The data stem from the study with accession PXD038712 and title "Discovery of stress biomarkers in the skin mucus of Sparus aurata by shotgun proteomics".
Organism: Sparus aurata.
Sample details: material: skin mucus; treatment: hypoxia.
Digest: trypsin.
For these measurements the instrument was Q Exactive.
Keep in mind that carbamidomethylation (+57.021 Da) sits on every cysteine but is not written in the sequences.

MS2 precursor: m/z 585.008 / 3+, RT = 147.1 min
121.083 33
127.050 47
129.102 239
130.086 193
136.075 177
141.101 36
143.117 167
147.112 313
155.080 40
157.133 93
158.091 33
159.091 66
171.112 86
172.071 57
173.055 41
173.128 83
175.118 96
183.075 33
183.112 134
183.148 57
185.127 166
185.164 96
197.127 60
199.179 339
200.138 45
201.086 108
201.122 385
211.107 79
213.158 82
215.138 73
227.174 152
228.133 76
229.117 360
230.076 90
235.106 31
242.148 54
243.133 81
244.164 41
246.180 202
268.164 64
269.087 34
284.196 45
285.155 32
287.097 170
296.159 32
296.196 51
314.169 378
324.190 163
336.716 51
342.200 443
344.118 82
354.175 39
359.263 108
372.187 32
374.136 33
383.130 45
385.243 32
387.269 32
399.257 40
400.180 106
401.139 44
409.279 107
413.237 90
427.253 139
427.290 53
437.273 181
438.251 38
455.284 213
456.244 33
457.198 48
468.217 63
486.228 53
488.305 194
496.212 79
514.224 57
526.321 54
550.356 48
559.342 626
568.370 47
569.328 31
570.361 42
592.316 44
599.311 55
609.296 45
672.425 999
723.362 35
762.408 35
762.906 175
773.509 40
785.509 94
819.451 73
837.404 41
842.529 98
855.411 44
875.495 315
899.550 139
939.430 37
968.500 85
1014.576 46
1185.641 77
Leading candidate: EVLILGGGDGGILAELVK
Probability: 0.99
PTMs: none | Calculated mass: 1752.0033 Da | From protein: Spermine synthase (SMS, A0A671TST9) | Location: 190-207 | Protein's organism: Sparus aurata
Fragment matches:
129.10 → y1-H2O
130.09 → y1-NH3
143.12 → internal LG-CO
147.11 → y1
157.13 → internal LA-CO
171.11 → internal LG
172.07 → internal GGG
173.06 → internal GD
183.08 → internal AE-H2O
185.13 → internal LA
185.16 → internal VL-CO
199.18 → internal LI-CO
201.09 → internal AE
201.12 → a2
211.11 → b2-H2O
213.16 → internal VL
215.14 → internal EL-CO
227.17 → internal LI
228.13 → internal LGG
229.12 → b2
230.08 → internal GGD
243.13 → internal EL
246.18 → y2
284.20 → internal ILG
285.16 → internal LGGG
287.10 → internal GGGD
296.16 → internal LAE-H2O
314.17 → internal LAE
324.19 → b3-H2O
336.72 → y6++
342.20 → b3
359.26 → y3
413.24 → internal AELV
427.25 → internal ILAE
427.29 → a4
437.27 → b4-H2O
455.28 → b4
488.31 → y4
550.36 → b5-H2O
559.34 → y5
568.37 → b5
672.43 → y6
785.51 → y7
842.53 → y8
899.55 → y9
968.50 → b11
1014.58 → y10
1185.64 → y13